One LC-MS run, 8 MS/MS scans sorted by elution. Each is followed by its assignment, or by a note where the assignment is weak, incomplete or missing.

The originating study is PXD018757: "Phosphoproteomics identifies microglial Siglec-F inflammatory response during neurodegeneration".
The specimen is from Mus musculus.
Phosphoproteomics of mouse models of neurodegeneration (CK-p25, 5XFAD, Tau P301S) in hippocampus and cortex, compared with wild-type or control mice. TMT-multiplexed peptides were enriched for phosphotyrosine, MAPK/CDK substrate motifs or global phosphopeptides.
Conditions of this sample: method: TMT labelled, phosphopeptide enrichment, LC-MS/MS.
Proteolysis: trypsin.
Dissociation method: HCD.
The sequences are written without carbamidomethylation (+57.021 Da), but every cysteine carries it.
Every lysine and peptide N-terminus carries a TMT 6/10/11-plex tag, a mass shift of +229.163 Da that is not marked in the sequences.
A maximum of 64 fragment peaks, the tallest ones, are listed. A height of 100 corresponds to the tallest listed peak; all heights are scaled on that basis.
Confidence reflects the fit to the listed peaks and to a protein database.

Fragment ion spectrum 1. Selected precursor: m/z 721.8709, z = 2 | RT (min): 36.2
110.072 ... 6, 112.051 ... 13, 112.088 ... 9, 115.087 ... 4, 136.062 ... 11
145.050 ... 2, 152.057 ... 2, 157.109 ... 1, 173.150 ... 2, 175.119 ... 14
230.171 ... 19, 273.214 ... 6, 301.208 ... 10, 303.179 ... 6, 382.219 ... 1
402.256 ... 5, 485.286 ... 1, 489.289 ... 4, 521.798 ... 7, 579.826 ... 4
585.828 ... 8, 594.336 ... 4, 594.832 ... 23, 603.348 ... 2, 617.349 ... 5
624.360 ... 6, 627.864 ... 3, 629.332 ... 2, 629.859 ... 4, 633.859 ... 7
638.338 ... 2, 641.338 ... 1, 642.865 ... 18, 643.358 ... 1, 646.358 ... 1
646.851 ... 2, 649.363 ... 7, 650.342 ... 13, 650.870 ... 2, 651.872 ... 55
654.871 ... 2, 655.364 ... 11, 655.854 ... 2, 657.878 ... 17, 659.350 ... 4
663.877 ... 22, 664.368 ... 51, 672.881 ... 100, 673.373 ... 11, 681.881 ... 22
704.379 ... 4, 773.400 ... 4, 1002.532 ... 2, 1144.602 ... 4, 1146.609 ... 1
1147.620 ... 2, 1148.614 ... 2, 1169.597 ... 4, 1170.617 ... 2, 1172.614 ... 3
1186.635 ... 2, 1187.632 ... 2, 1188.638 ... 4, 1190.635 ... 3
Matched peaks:
mz,ion
175.119,y1
303.179,y2
301.208,b1
402.256,b2
489.289,b3
617.349,b4
704.379,b5
157.109,y1-H2O
773.400,b6-H3PO4
521.798,b8-H3PO4++
585.828,b9-H3PO4++
273.214,a1
672.881,precursor-H3PO4++
112.088,immonium R-NH3
230.171,tag ion
Call: ATSQSS[Phospho]IRQR
P(correct): 0.95
Lower-ranked matches: -
PTMs: phosphorylation on S6
Calculated monoisotopic mass: 1441.7241 Da
Explained intensity: 35%
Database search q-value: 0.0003
Protein match: Thioredoxin-related transmembrane protein 1 (Tmx1, Q8VBT0)

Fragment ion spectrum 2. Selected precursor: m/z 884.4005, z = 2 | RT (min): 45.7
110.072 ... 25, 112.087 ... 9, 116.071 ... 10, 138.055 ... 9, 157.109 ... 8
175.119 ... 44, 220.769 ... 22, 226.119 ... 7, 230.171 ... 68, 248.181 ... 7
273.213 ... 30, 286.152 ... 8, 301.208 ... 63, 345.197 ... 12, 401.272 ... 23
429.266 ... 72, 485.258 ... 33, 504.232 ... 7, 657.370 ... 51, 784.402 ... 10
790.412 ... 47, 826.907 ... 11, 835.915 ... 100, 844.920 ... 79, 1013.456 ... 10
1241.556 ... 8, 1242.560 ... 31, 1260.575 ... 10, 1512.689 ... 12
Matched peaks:
mz,ion
175.119,y1
657.370,y6
301.208,b1
429.266,b2
784.402,b5
157.109,y1-H2O
286.152,y2-NH3
1241.556,y11-H3PO4
1013.456,b7-H3PO4
273.213,a1
401.272,a2
112.087,immonium R-NH3
230.171,tag ion
Call: AQPEECS[Phospho]PSGLQR
P(correct): 0.90
Lower-ranked matches: -
PTMs: phosphorylation on S7
Calculated monoisotopic mass: 1766.7862 Da
Explained intensity: 49%
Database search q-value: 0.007
Protein match: Voltage-gated inwardly rectifying potassium channel KCNH7 (Kcnh7, Q9ER47)

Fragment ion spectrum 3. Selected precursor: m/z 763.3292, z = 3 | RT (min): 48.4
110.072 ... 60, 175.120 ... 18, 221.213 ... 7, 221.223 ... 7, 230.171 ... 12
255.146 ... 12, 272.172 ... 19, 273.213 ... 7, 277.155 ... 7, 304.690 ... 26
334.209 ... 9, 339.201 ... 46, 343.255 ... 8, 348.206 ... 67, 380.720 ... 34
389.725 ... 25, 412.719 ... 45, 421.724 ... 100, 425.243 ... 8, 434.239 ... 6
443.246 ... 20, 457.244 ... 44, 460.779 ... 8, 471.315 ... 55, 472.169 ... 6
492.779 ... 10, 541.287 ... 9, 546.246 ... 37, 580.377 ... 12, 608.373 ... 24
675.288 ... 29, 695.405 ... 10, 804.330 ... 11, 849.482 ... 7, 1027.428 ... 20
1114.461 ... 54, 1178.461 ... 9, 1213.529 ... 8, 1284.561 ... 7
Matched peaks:
mz,ion
175.120,y1
272.172,y2
546.246,y5
675.288,y6
804.330,y7
343.255,b1
471.315,b2
608.373,b3
304.690,b3++
695.405,b4
348.206,b4++
421.724,b5++
457.244,b6++
255.146,y2-NH3
1178.461,y11-H3PO4
339.201,b4-H2O++
412.719,b5-H2O++
849.482,b6-CH4SO
541.287,b8-H3PO4++
580.377,a3
110.072,immonium H
230.171,tag ion
Call: LQHSM[Oxidation]AVS[Phospho]ASM[Oxidation]EEGGCPR
P(correct): 0.75
Lower-ranked matches: LQHSM[Oxidation]AVSAS[Phospho]M[Oxidation]EEGGCPR [0.25]
The site of the modification is ambiguous.
Protein match: Capping protein inhibiting regulator of actin like (Cracdl, E9Q3M9)

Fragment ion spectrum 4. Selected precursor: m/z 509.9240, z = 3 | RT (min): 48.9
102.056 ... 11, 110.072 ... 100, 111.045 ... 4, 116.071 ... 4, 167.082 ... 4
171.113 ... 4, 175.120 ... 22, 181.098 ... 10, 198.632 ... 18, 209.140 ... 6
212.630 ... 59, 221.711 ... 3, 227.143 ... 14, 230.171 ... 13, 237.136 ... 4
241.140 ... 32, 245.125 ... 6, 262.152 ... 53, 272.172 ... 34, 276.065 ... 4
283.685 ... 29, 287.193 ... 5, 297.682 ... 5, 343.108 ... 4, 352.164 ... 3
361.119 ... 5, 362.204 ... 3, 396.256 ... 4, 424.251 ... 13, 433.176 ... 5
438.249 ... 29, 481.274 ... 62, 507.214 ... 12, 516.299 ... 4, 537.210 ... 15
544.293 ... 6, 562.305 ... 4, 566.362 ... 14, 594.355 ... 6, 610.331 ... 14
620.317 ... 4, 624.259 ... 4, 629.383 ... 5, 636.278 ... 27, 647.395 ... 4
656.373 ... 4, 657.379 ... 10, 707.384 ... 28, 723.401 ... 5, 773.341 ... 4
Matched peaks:
mz,ion
175.120,y1
272.172,y2
287.193,b1
424.251,b2
212.630,b2++
481.274,b3
241.140,b3++
594.355,b4
297.682,b4++
723.401,b5
362.204,b5++
438.249,y4-H3PO4
610.331,y6-H3PO4
707.384,y7-H3PO4
396.256,a2
566.362,a4
171.113,internal-GL
102.056,immonium E
110.072,immonium H
230.171,tag ion
Call: GHGLEPTAPS[Phospho]PR
P(correct): 0.98
Lower-ranked matches: -
PTMs: phosphorylation on S10
Calculated monoisotopic mass: 1526.7445 Da
Explained intensity: 63%
Protein match: Proline-rich protein 12 (Prr12, E9PYL2)

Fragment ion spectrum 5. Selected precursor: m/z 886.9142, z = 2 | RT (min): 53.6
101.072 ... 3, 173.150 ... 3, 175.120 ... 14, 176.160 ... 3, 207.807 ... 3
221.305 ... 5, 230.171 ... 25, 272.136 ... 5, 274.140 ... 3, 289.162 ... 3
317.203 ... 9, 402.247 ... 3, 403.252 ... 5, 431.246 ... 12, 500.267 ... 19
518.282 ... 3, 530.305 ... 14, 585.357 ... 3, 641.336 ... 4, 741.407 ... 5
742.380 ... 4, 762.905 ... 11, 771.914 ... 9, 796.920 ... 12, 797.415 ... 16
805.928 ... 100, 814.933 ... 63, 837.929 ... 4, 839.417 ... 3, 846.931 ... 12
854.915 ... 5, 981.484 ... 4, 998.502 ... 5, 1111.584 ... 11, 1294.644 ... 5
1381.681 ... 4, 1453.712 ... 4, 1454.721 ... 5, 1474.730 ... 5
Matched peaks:
mz,ion
175.120,y1
289.162,y2
402.247,y3
530.305,y4
317.203,b1
431.246,b2
272.136,y2-NH3
641.336,y5-H2O
998.502,y8-CH4SO
1111.584,y9-CH4SO
500.267,b3-H3PO4
741.407,b5-H3PO4
403.252,a2
837.929,precursor-H3PO4++
854.915,precursor-CH4SO++
101.072,immonium Q
230.171,tag ion
Call: SNS[Phospho]IQQM[Oxidation]EQLNR
P(correct): 0.99
Lower-ranked matches: -
PTMs: phosphorylation on S3 and oxidation on M7
Calculated monoisotopic mass: 1771.8127 Da
Explained intensity: 34%
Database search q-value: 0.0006
Protein match: E3 ubiquitin-protein ligase HECW2 (Hecw2, Q6I6G8)

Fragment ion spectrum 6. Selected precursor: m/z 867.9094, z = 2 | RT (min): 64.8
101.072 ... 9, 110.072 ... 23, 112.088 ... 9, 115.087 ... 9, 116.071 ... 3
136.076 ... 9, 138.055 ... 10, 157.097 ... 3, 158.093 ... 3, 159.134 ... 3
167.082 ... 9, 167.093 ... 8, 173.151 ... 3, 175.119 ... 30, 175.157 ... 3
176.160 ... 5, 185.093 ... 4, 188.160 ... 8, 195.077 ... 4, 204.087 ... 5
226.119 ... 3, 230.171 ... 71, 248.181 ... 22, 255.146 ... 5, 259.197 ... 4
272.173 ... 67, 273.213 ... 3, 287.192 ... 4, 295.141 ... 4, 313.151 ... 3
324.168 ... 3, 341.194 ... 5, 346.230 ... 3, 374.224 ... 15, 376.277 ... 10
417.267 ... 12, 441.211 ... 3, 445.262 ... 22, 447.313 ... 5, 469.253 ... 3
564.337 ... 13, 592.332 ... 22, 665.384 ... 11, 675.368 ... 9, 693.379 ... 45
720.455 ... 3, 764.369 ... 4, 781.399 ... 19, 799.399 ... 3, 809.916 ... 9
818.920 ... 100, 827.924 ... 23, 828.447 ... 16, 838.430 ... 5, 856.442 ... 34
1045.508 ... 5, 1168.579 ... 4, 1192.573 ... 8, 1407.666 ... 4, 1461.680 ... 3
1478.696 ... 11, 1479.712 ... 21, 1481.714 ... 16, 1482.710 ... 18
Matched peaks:
mz,ion
175.119,y1
272.173,y2
287.192,b1
374.224,b2
445.262,b3
592.332,b4
693.379,b5
856.442,b6
1168.579,b9
158.093,y1-NH3
255.146,y2-NH3
341.194,y3-H3PO4
469.253,y4-H3PO4
781.399,y7-H3PO4
1045.508,y9-H3PO4
1192.573,y10-H3PO4
675.368,b5-H2O
838.430,b6-H2O
259.197,a1
346.230,a2
417.267,a3
564.337,a4
665.384,a5
828.447,a6
818.920,precursor-H3PO4++
157.097,internal-PS-CO
167.082,internal-PS-H2O
185.093,internal-PS
295.141,internal-PSQ-H2O
313.151,internal-PSQ
441.211,internal-PSQQ
101.072,immonium Q
112.088,immonium R-NH3
136.076,immonium Y
230.171,tag ion
Call: GSAFTYPSQQS[Phospho]PR
P(correct): 0.99
Lower-ranked matches: -
PTMs: phosphorylation on S11
Calculated monoisotopic mass: 1733.7977 Da
Explained intensity: 71%
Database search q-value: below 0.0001
Protein match: Potassium voltage-gated channel subfamily KQT member 3 (Kcnq3, Q8K3F6)

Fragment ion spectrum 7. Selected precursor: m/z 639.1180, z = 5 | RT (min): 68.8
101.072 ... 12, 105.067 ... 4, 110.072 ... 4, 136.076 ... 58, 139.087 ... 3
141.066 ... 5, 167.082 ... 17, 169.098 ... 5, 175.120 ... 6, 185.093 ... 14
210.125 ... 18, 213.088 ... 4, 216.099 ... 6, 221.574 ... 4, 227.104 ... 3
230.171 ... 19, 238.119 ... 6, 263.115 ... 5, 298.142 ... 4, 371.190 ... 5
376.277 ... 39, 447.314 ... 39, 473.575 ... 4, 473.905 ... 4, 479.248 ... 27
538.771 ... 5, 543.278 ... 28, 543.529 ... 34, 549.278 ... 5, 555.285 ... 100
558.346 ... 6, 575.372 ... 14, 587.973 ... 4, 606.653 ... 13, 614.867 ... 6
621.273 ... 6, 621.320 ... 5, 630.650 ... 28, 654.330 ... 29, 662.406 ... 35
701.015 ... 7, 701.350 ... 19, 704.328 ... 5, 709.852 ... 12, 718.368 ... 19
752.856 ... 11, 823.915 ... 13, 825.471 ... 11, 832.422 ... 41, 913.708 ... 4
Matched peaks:
mz,ion
376.277,y1
447.314,y2
575.372,y3
662.406,y4
825.471,y5
718.368,b11++
479.248,b11+++
832.422,b13++
555.285,b13+++
630.650,b15+++
654.330,b16+++
558.346,y3-NH3
709.852,b11-NH3++
823.915,b13-NH3++
169.098,internal-PA
185.093,internal-DP-CO
213.088,internal-DP
216.099,internal-SQ
227.104,internal-EP
298.142,internal-EPA
101.072,immonium Q
110.072,immonium H
136.076,immonium Y
230.171,tag ion
Call: TGEGHRREPADLDPEAAS[Phospho]PAYSQAK
P(correct): 0.90
Lower-ranked matches: -
PTMs: phosphorylation on S18
Calculated monoisotopic mass: 3190.5450 Da
Explained intensity: 70%
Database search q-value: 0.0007
Protein match: Isoform 6 of Unconventional myosin-XVIIIa (Myo18a, Q9JMH9-6)

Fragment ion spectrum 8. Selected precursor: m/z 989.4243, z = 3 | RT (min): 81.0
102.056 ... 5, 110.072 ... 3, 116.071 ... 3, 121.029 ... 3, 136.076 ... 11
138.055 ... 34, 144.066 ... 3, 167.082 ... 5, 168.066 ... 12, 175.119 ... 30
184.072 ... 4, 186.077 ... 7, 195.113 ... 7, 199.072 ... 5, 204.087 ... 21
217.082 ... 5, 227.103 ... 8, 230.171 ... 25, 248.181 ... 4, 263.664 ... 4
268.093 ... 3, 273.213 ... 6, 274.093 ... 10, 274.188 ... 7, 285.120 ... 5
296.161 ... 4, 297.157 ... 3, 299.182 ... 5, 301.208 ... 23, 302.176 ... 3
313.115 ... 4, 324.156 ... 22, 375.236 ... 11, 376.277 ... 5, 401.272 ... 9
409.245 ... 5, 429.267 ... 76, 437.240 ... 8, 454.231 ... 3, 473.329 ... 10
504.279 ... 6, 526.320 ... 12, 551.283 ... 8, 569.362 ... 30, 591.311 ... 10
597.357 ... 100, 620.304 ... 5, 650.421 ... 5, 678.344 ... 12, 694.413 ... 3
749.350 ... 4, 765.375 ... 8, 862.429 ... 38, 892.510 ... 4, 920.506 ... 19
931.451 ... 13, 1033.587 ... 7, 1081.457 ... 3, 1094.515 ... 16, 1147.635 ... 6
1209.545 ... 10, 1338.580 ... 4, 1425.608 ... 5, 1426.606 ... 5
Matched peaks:
mz,ion
175.119,y1
274.188,y2
375.236,y3
504.279,y4
591.311,y5
296.161,y5++
678.344,y6
765.375,y7
862.429,y8
301.208,b1
429.267,b2
526.320,b3
597.357,b4
694.413,b5
920.506,b7
1033.587,b8
1147.635,b9
931.451,y9-H3PO4
1094.515,y10-H3PO4
1209.545,y11-H3PO4
1338.580,y12-H3PO4
1425.608,y13-H3PO4
273.213,a1
401.272,a2
569.362,a4
892.510,a7
195.113,internal-PP
199.072,internal-ES-H2O
217.082,internal-ES
227.103,internal-PE
297.157,internal-QPA
324.156,internal-PPE
437.240,internal-PPEL
454.231,internal-PELN
551.283,internal-PPELN
102.056,immonium E
136.076,immonium Y
230.171,tag ion
1426.606,y13-H3PO4 13C
Call: AQPAPPELNS[Phospho]ESEDYS[Phospho]PSSSETVR
P(correct): 0.80
Lower-ranked matches: AQPAPPELNSES[Phospho]EDYS[Phospho]PSSSETVR [0.20]
The site of the modification is ambiguous.
Protein match: Serine/threonine-protein kinase DCLK1 (Dclk1, Q9JLM8)